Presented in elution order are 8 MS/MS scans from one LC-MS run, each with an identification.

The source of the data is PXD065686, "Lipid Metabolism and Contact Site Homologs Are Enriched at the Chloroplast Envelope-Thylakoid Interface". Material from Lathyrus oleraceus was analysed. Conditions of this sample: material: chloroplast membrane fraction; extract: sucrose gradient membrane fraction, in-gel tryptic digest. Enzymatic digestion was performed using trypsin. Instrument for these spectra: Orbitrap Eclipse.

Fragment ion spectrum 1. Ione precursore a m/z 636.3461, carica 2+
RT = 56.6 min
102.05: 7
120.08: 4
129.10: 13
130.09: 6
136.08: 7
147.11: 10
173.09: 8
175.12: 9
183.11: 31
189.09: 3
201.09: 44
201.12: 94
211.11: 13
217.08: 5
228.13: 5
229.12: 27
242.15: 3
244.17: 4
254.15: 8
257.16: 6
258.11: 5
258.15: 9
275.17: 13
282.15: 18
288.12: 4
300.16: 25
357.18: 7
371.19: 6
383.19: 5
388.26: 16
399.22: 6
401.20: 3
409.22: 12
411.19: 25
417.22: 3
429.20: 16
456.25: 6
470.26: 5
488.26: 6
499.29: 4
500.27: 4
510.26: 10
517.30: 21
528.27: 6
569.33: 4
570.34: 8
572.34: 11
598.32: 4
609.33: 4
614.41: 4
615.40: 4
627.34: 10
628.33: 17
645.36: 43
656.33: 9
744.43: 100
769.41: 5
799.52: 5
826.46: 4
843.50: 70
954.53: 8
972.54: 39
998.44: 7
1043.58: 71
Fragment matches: 147.11 -> y1 +K, 275.17 -> y2 +Q, 388.26 -> y3 +L, 517.30 -> y4 +E, 645.36 -> y5 +Q, 744.43 -> y6 +V, 843.50 -> y7 +V, 972.54 -> y8 +E, 1043.58 -> y9 +A, 229.12 -> b2 +EV, 300.16 -> b3 +A, 429.20 -> b4 +E, 528.27 -> b5 +V, 129.10 -> y1-H2O, 130.09 -> y1-NH3, 257.16 -> y2-H2O, 258.15 -> y2-NH3, 499.29 -> y4-H2O, 500.27 -> y4-NH3, 628.33 -> y5-NH3, 954.53 -> y8-H2O, 211.11 -> b2-H2O, 282.15 -> b3-H2O, 411.19 -> b4-H2O, 510.26 -> b5-H2O, 609.33 -> b6-H2O, 102.05 -> a1, 201.12 -> a2, 401.20 -> a4, 173.09 -> int. AE-CO, 201.09 -> int. AE, 228.13 -> int. VQ, 242.15 -> int. LQ, 258.11 -> int. QE, 357.18 -> int. VQE, 371.19 -> int. QEL, 399.22 -> int. VAEV, 456.25 -> int. EVVQ, 470.26 -> int. VQEL
Sequence: EVAEVVQELQK, 99%

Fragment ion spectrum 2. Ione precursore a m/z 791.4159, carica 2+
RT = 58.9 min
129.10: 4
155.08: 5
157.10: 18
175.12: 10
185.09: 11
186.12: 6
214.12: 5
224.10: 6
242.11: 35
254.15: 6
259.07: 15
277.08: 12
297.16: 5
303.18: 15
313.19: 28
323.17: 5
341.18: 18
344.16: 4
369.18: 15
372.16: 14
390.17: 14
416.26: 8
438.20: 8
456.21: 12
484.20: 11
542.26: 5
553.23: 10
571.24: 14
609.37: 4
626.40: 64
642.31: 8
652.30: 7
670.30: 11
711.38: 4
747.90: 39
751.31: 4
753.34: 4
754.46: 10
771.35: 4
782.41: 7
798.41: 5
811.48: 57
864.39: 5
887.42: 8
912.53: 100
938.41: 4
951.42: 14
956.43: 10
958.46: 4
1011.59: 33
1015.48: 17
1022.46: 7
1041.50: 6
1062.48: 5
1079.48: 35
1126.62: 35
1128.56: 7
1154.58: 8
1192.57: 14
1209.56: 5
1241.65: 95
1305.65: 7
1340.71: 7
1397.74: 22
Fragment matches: 175.12 -> y1 +R, 303.18 -> y2 +Q, 416.26 -> y3 +I, 626.40 -> y5 +PL, 754.46 -> y6 +Q, 811.48 -> y7 +G, 912.53 -> y8 +T, 1011.59 -> y9 +V, 1126.62 -> y10 +D, 1241.65 -> y11 +D, 1340.71 -> y12 +V, 1397.74 -> y13 +G, 747.90 -> y14 2+ +P, 185.09 -> b2 +SP, 242.11 -> b3 +G, 341.18 -> b4 +V, 456.21 -> b5 +D, 571.24 -> b6 +D, 670.30 -> b7 +V, 771.35 -> b8 +T, 956.43 -> b10 +GQ, 609.37 -> y5-NH3, 224.10 -> b3-H2O, 323.17 -> b4-H2O, 438.20 -> b5-H2O, 553.23 -> b6-H2O, 652.30 -> b7-H2O, 753.34 -> b8-H2O, 938.41 -> b10-H2O, 157.10 -> a2, 214.12 -> a3, 313.19 -> a4, 642.31 -> a7, 782.41 -> parent-H2O 2+, 155.08 -> int. PG, 254.15 -> int. PGV, 369.18 -> int. PGVD, 484.20 -> int. PGVDD
Sequence: SPGVDDVTGQPLIQR, 99%

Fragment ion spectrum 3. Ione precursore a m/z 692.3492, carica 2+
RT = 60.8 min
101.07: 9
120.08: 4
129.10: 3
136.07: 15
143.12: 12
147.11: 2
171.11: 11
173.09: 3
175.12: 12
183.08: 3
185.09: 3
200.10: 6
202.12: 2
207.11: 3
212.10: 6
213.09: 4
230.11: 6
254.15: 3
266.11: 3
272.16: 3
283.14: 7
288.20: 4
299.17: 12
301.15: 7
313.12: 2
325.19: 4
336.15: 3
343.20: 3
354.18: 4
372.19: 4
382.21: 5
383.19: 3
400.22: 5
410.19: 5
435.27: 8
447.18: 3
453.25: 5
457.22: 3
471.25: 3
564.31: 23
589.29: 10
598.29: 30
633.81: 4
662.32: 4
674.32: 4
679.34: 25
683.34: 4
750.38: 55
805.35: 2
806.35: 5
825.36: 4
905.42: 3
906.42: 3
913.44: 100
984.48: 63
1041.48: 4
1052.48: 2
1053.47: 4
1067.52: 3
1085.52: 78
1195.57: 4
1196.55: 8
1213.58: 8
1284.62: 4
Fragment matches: 175.12 -> y1 +R, 288.20 -> y2 +I, 435.27 -> y3 +F, 564.31 -> y4 +E, 679.34 -> y5 +D, 750.38 -> y6 +A, 913.44 -> y7 +Y, 457.22 -> y7 2+, 984.48 -> y8 +A, 1085.52 -> y9 +T, 1213.58 -> y10 +Q, 1284.62 -> y11 +A, 171.11 -> b2 +VA, 299.17 -> b3 +Q, 400.22 -> b4 +T, 471.25 -> b5 +A, 662.32 -> y5-NH3, 1067.52 -> y9-H2O, 1195.57 -> y10-H2O, 1196.55 -> y10-NH3, 598.29 -> y10-H2O 2+, 633.81 -> y11-H2O 2+, 382.21 -> b4-H2O, 383.19 -> b4-NH3, 453.25 -> b5-H2O, 143.12 -> a2, 683.34 -> parent-H2O 2+, 173.09 -> int. TA, 200.10 -> int. AQ, 202.12 -> int. QT-CO, 212.10 -> int. QT-H2O, 230.11 -> int. QT, 283.14 -> int. AQT-H2O, 301.15 -> int. AQT, 336.15 -> int. TAY, 372.19 -> int. AQTA, 101.07 -> Q immonium, 120.08 -> F immonium, 136.07 -> Y immonium
Sequence: VAQTAYADEFIR, 99%

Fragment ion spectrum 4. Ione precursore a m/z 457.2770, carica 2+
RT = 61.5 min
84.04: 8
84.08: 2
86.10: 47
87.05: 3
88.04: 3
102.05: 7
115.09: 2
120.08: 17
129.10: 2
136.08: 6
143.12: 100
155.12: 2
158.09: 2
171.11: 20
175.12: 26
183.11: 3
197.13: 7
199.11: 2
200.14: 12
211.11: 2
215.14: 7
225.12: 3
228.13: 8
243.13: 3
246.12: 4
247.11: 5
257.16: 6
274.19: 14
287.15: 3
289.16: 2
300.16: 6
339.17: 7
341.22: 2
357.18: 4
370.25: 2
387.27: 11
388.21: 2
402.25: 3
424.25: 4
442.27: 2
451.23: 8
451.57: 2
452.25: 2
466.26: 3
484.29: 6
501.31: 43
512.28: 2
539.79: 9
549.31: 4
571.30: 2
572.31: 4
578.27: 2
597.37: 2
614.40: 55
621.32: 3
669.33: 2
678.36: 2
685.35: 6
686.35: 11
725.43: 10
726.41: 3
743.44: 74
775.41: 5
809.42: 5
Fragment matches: 175.12 -> y1 +R, 274.19 -> y2 +V, 387.27 -> y3 +I, 501.31 -> y4 +N, 614.40 -> y5 +L, 743.44 -> y6 +E, 171.11 -> b2 +GL, 300.16 -> b3 +E, 158.09 -> y1-NH3, 257.16 -> y2-NH3, 370.25 -> y3-NH3, 484.29 -> y4-NH3, 597.37 -> y5-NH3, 725.43 -> y6-H2O, 726.41 -> y6-NH3, 143.12 -> a2, 200.14 -> int. LN-CO, 215.14 -> int. LE-CO, 225.12 -> int. LE-H2O, 228.13 -> int. LN, 243.13 -> int. LE, 339.17 -> int. ELN-H2O, 341.22 -> int. LNI, 357.18 -> int. ELN, 84.04 -> E-H2O immonium, 86.10 -> L/I immonium, 87.05 -> N immonium, 102.05 -> E immonium
Sequence: GLELNIVR, 99%

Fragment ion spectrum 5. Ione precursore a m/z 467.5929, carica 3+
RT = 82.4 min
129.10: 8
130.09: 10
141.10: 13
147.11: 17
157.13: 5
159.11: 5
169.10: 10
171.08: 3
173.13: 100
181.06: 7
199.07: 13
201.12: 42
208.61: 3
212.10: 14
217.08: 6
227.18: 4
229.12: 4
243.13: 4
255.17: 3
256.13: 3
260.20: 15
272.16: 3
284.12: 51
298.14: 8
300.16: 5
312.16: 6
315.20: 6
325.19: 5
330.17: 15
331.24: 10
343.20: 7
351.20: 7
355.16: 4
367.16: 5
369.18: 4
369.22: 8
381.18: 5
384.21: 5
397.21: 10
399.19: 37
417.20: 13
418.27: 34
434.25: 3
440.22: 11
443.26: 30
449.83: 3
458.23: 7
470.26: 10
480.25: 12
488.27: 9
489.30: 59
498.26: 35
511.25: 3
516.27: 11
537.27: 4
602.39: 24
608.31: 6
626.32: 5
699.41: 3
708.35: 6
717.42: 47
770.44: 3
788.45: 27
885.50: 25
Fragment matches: 147.11 -> y1 +K, 260.20 -> y2 +I, 331.24 -> y3 +A, 418.27 -> y4 +S, 489.30 -> y5 +A, 602.39 -> y6 +L, 717.42 -> y7 +D, 788.45 -> y8 +A, 885.50 -> y9 +P, 443.26 -> y9 2+, 201.12 -> b2 +SL, 330.17 -> b3 +E, 417.20 -> b4 +S, 516.27 -> b5 +V, 129.10 -> y1-H2O, 130.09 -> y1-NH3, 699.41 -> y7-H2O, 770.44 -> y8-H2O, 434.25 -> y9-H2O 2+, 312.16 -> b3-H2O, 399.19 -> b4-H2O, 498.26 -> b5-H2O, 173.13 -> a2, 488.27 -> a5, 141.10 -> int. PA-CO, 169.10 -> int. PA, 199.07 -> int. ES-H2O, 217.08 -> int. ES, 229.12 -> int. DL, 243.13 -> int. LE, 272.16 -> int. LAS, 284.12 -> int. PAD, 300.16 -> int. ADL, 343.20 -> int. LASA, 397.21 -> int. PADL
Sequence: SLESVPADLASAIK, 99%

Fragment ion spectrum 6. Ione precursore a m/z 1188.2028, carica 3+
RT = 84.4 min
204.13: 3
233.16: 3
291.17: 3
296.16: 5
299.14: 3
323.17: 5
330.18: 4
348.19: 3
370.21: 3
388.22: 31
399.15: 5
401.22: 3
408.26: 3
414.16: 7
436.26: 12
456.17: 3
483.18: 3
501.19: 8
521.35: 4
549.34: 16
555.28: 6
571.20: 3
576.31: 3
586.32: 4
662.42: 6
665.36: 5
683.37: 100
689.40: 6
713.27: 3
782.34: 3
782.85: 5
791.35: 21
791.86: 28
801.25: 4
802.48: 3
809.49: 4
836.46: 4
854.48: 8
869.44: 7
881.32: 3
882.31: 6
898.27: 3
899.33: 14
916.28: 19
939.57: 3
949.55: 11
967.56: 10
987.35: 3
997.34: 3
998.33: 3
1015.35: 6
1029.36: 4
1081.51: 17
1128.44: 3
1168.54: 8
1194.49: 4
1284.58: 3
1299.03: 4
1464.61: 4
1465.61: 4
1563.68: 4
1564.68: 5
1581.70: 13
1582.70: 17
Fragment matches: 204.13 -> y2 +GK, 291.17 -> y3 +S, 388.22 -> y4 +P, 586.32 -> y6 +PT, 683.37 -> y7 +P, 869.44 -> y9 +GE, 1081.51 -> y11 +PD, 1168.54 -> y12 +S, 1581.70 -> y16, 791.35 -> y16 2+, 348.19 -> b3 +IFS, 854.48 -> b9, 967.56 -> b10 +L, 370.21 -> y4-H2O, 665.36 -> y7-H2O, 1563.68 -> y16-H2O, 1564.68 -> y16-NH3, 782.34 -> y16-H2O 2+, 782.85 -> y16-NH3 2+, 330.18 -> b3-H2O, 401.22 -> b4-H2O, 836.46 -> b9-H2O, 949.55 -> b10-H2O, 233.16 -> a2, 939.57 -> a10, 296.16 -> int. PPT, 299.14 -> int. PSN, 323.17 -> int. APGP, 399.15 -> int. PDGE, 414.16 -> int. PSND, 436.26 -> int. PGPAL, 456.17 -> int. PEND, 501.19 -> int. PSNDS, 549.34 -> int. PGPALL, 571.20 -> int. PENDD, 791.86 -> y16 2+ iso1, 1582.70 -> y16 iso1
Sequence: IFSAPGPALLPENDDDDDVPSNDSPDGEPPTPSGK, 90%

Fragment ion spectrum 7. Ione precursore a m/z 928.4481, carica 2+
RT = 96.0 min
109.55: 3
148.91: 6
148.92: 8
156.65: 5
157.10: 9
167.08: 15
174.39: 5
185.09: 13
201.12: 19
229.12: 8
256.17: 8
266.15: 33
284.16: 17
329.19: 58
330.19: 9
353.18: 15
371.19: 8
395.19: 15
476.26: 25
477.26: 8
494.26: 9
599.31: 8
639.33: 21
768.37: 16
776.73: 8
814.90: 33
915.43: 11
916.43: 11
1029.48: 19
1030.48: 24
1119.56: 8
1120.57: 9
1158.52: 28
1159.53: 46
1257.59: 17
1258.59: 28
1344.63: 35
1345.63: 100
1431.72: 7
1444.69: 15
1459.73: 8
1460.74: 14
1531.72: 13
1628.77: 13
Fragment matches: 329.19 -> y3 +PGR, 476.26 -> y4 +F, 639.33 -> y5 +Y, 768.37 -> y6 +E, 915.43 -> y7 +F, 1029.48 -> y8 +N, 1158.52 -> y9 +E, 1257.59 -> y10 +V, 1344.63 -> y11 +S, 229.12 -> b2 +DL, 599.31 -> b6, 395.19 -> b4-H2O, 494.26 -> b5-H2O, 201.12 -> a2, 266.15 -> int. PSV-H2O, 284.16 -> int. PSV, 371.19 -> int. PSVS, 916.43 -> y7 iso1, 1030.48 -> y8 iso1
Sequence: DLPSVSVENFEYFPGR, 99%

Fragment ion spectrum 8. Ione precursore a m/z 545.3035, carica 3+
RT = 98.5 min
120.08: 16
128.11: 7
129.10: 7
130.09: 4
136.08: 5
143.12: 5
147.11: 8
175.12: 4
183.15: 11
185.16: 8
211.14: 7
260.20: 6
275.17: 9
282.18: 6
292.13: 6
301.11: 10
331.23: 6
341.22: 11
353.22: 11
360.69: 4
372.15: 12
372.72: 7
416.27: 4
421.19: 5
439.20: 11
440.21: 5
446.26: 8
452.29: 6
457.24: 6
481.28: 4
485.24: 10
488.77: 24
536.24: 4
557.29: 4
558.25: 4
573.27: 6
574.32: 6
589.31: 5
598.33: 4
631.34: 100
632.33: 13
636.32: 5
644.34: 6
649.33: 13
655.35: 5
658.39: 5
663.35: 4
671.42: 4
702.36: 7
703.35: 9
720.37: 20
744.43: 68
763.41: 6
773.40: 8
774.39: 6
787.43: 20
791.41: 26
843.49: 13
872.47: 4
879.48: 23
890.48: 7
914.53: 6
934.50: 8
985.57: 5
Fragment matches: 147.11 -> y1 +K, 260.20 -> y2 +I, 331.23 -> y3 +A, 446.26 -> y4 +D, 574.32 -> y5 +Q, 631.34 -> y6 +G, 744.43 -> y7 +I, 372.72 -> y7 2+, 843.49 -> y8 +V, 914.53 -> y9 +A, 985.57 -> y10 +A, 292.13 -> b2 +QY, 439.20 -> b3 +F, 536.24 -> b4 +P, 649.33 -> b5 +L, 720.37 -> b6 +A, 791.41 -> b7 +A, 890.48 -> b8 +V, 129.10 -> y1-H2O, 130.09 -> y1-NH3, 557.29 -> y5-NH3, 421.19 -> b3-H2O, 702.36 -> b6-H2O, 703.35 -> b6-NH3, 773.40 -> b7-H2O, 872.47 -> b8-H2O, 763.41 -> a7, 183.15 -> int. PL-CO, 211.14 -> int. PL, 282.18 -> int. PLA, 301.11 -> int. GQD, 341.22 -> int. AVIG, 353.22 -> int. PLAA, 372.15 -> int. GQDA, 452.29 -> int. PLAAV, 120.08 -> F immonium, 136.08 -> Y immonium
Sequence: QYFPLAAVIGQDAIK, 99%